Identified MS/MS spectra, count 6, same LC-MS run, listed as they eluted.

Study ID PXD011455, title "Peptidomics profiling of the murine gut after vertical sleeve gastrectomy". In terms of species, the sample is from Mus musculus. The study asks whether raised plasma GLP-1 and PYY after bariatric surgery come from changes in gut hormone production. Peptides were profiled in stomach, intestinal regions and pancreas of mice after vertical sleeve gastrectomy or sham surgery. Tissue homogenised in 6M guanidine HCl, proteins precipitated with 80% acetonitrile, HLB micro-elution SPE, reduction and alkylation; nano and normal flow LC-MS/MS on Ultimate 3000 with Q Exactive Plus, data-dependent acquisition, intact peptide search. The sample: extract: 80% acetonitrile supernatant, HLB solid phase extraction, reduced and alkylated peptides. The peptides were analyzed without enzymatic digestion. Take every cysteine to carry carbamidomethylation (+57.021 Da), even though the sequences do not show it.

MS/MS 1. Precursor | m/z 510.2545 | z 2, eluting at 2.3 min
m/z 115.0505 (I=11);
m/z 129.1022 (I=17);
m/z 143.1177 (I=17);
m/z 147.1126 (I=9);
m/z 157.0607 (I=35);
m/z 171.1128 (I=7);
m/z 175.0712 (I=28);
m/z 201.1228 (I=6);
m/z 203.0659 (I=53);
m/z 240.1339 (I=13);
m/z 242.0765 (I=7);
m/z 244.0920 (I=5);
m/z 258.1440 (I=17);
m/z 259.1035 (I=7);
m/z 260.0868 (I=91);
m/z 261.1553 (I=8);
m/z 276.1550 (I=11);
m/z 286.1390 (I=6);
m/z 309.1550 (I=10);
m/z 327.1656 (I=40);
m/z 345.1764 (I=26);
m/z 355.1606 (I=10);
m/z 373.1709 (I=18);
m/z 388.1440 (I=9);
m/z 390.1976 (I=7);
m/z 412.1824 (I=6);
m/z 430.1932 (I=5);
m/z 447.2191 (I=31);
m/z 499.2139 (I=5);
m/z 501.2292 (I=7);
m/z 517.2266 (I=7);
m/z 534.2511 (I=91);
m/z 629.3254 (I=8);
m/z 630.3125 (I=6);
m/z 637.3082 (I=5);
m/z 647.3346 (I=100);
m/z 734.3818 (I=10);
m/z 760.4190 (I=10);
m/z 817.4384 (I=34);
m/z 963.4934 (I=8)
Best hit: SDGLLSGNEK - almost certain
Modified residues: none
Calculated mass: 1018.4931 Da
Bond coverage: 8 of 9
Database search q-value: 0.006
Organism: Mus musculus
Residues whose order the peaks leave open: S1-D2
Fragment matches:
647.3346 y(6)
260.0868 b(3)
534.2511 y(5)
203.0659 b(2)
817.4384 y(8)
447.2191 y(4)
175.0712 a(2)
345.1764 a(4)
373.1709 b(4)
143.1177 int GL-CO
129.1022 y(1)-H2O
258.1440 y(2)-H2O
276.1550 y(2)
355.1606 b(4)-H2O
760.4190 y(7)
388.1440 int SGNE
147.1126 y(1)
629.3254 y(6)-H2O
517.2266 y(5)-NH3
390.1976 y(3)
259.1035 int SGN
242.0765 b(3)-H2O
171.1128 int GL
286.1390 int DGL
630.3125 b(7)
201.1228 int LS
430.1932 y(4)-NH3
244.0920 int NE

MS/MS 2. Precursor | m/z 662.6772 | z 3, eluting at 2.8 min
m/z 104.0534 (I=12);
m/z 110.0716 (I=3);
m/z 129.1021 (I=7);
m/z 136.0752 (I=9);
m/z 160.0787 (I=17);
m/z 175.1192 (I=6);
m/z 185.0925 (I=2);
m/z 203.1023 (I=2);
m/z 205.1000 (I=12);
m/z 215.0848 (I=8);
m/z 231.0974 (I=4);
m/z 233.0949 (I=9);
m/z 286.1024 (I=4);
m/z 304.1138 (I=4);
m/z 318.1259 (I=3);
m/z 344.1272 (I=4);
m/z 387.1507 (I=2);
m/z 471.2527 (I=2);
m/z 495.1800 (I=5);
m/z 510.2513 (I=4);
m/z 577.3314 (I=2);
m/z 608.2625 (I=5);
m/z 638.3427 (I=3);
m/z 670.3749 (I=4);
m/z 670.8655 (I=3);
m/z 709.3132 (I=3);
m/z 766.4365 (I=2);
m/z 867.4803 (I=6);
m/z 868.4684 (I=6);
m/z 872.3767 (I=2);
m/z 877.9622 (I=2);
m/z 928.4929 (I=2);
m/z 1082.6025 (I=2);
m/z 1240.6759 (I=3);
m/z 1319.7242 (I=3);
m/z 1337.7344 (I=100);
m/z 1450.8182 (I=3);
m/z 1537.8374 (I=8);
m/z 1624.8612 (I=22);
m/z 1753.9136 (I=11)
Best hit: MTESSLPSASKTKKGMFR - almost certain
Modified residues: none
Calculated mass: 1985.0074 Da
Bond coverage: 13 of 17
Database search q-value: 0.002
Organism: Mus musculus
Residues whose order the peaks leave open: M1-T2, S10-K11, G15-F17
Fragment matches:
1337.7344 y(12)
1624.8612 y(15)
104.0534 imm. M
205.1000 a(2)
1753.9136 y(16)
233.0949 b(2)
215.0848 b(2)-H2O
1537.8374 y(14)
175.1192 y(1)
868.4684 y(16)-H2O^2
867.4803 y(7)
231.0974 int TE
286.1024 int ESS-H2O
304.1138 int ESS
510.2513 y(4)
344.1272 b(3)-H2O
638.3427 y(5)
1240.6759 y(11)
1319.7242 y(12)-H2O
318.1259 int TES
1450.8182 y(13)
471.2527 int PSASK
203.1023 int TE-CO
1082.6025 y(9)
577.3314 y(10)^2
766.4365 y(6)
185.0925 int PS

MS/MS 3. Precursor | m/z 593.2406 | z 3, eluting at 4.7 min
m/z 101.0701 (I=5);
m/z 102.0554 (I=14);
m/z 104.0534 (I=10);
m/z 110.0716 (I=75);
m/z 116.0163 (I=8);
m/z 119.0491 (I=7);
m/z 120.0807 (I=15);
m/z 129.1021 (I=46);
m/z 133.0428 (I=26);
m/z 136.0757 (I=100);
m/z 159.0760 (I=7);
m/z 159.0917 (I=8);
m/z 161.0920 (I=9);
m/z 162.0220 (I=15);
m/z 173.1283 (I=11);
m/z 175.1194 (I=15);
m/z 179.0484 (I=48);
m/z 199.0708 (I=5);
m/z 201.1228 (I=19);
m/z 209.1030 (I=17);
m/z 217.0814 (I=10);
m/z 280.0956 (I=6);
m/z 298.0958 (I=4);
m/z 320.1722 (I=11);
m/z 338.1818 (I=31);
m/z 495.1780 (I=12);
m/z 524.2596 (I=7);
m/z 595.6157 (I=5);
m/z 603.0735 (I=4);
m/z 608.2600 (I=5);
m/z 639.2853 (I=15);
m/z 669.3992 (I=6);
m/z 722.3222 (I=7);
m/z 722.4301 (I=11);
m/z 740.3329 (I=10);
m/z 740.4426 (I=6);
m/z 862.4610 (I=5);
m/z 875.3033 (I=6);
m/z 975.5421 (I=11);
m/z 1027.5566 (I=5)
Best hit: SLHWDTYPSHCNTC - almost certain
Modified residues: only the fixed ones
Calculated mass: 1776.6984 Da
Bond coverage: 8 of 13
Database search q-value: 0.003
Organism: Mus musculus
Residues whose order the peaks leave open: S1-L2, P8-N12
Fragment matches:
136.0757 imm. Y
110.0716 imm. H
179.0484 y(1)
338.1818 b(3)
133.0428 imm. C(cam)
201.1228 b(2)
639.2853 b(5)
320.1722 b(3)-H2O
173.1283 a(2)
740.3329 b(6)
217.0814 int DT
159.0917 imm. W
722.3222 b(6)-H2O
524.2596 b(4)
875.3033 y(7)
280.0956 y(2)
199.0708 int DT-H2O
298.0958 int HC

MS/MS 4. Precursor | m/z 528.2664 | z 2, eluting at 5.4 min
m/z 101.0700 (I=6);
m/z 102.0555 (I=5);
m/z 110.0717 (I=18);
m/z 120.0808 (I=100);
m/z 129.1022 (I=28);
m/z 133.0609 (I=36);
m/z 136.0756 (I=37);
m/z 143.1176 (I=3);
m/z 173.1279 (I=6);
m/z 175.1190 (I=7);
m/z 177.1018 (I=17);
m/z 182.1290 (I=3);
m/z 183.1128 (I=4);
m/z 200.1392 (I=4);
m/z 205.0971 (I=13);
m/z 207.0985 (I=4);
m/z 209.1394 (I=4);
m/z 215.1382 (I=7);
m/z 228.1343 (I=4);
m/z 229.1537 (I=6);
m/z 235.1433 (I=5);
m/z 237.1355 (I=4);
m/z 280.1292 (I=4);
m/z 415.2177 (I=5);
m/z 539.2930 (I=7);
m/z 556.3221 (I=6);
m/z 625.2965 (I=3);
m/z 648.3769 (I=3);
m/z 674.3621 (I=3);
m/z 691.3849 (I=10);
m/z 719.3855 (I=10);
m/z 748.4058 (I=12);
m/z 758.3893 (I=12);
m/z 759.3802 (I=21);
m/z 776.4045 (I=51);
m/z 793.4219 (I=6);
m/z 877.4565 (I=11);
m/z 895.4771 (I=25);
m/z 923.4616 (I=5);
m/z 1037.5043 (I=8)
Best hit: QGRTLYGFGG - highly likely
Modified residues: none
Calculated mass: 1054.5196 Da
Bond coverage: 4 of 9
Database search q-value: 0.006
Residues whose order the peaks leave open: Q1-L5
Fragment matches:
120.0808 imm. F
776.4045 b(7)
136.0756 imm. Y
133.0609 y(2)
759.3802 b(7)-NH3
177.1018 int GF-CO
205.0971 int GF
758.3893 b(7)-H2O
748.4058 a(7)
691.3849 a(6)
719.3855 b(6)
539.2930 b(5)-NH3
215.1382 int TL
556.3221 b(5)
101.0700 a(1)
280.1292 y(3)

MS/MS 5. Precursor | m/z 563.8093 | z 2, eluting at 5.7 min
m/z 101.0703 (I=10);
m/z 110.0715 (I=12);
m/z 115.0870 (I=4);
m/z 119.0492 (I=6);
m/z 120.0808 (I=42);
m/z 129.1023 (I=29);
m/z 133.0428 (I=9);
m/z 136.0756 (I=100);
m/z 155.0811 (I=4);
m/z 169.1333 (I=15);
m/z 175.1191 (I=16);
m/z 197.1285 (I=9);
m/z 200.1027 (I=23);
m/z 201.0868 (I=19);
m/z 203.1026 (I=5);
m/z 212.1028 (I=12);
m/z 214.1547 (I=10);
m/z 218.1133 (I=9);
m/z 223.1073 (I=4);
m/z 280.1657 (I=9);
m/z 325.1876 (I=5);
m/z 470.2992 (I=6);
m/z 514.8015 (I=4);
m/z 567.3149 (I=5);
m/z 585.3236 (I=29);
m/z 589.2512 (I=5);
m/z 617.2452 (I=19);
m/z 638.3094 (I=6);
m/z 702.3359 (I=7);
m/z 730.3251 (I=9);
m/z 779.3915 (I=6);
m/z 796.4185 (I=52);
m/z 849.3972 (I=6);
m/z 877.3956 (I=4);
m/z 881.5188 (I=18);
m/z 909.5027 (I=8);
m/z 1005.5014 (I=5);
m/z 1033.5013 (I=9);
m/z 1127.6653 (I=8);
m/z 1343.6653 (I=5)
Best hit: KLEVDPNIQA - highly likely
Modified residues: none
Calculated mass: 1125.6030 Da
Bond coverage: 4 of 9
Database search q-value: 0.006
Organism: Mus musculus
Residues whose order the peaks leave open: K1-V4, P6-N7, Q9-A10
Fragment matches:
796.4185 b(7)
585.3236 b(5)
200.1027 y(2)-H2O
201.0868 y(2)-NH3
101.0703 imm. Q
218.1133 y(2)
909.5027 b(8)
470.2992 b(4)
779.3915 b(7)-NH3
567.3149 b(5)-H2O
325.1876 int PNI

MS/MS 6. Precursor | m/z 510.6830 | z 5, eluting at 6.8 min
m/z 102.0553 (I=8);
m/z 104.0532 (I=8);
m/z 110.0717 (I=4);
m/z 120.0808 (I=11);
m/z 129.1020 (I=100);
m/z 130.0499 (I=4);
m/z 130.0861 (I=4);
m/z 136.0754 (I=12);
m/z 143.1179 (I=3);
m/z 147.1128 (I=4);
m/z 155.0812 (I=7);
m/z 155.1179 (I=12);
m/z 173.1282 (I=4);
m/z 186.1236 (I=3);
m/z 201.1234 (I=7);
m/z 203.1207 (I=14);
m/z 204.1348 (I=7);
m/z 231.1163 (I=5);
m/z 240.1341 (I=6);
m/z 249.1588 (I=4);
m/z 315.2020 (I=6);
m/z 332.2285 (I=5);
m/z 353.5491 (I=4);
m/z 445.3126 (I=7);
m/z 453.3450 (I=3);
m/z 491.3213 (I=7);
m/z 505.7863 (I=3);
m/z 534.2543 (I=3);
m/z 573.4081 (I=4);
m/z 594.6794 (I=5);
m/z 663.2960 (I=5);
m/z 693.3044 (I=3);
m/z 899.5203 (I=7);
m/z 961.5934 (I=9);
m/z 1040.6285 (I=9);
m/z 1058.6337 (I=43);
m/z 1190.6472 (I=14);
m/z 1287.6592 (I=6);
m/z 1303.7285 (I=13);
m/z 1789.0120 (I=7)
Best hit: (ac)-SEKFEVKDLNMKPGMSLKIKGK - highly likely
Modified residues: acetylation on the N-terminus
Calculated mass: 2548.3757 Da
Bond coverage: 10 of 21
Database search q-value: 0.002
Organism: Mus musculus
Residues whose order the peaks leave open: E2-F4, V6-K12, G14-L17
Fragment matches:
129.1020 y(1)-H2O
1058.6337 y(10)
120.0808 imm. F
1040.6285 y(10)-H2O
961.5934 y(9)
102.0553 a(1)
104.0532 imm. M
204.1348 y(2)
445.3126 y(4)
315.2020 y(3)-NH3
332.2285 y(3)
663.2960 b(5)
130.0499 b(1)
147.1128 y(1)
353.5491 y(10)^3
130.0861 y(1)-NH3
573.4081 y(5)
534.2543 b(4)
186.1236 y(2)-H2O